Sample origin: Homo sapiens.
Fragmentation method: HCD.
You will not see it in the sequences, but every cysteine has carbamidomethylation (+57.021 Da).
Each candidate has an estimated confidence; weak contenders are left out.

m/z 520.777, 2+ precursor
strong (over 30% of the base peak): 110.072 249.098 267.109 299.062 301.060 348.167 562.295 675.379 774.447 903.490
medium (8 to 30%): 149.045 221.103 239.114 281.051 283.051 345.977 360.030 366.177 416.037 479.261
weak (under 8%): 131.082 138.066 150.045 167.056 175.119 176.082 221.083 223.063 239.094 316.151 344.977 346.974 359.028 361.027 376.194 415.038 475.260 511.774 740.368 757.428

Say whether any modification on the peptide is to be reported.
No, nothing to report.

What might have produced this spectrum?
1. HEVLSVSNR, probability 0.99

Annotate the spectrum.
  175.12 y1
  376.19 y3
  475.26 y4
  562.30 y5
  675.38 y6
  774.45 y7
  903.49 y8
  267.11 b2
  366.18 b3
  479.26 b4
  249.10 b2-H2O
  348.17 b3-H2O
  239.11 a2
  511.77 p-H2O²⁺
  110.07 imm. H

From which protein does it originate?
Thyrotropin-releasing hormone-degrading ectoenzyme (TRHDE, Q9UKU6), residues 754 to 762.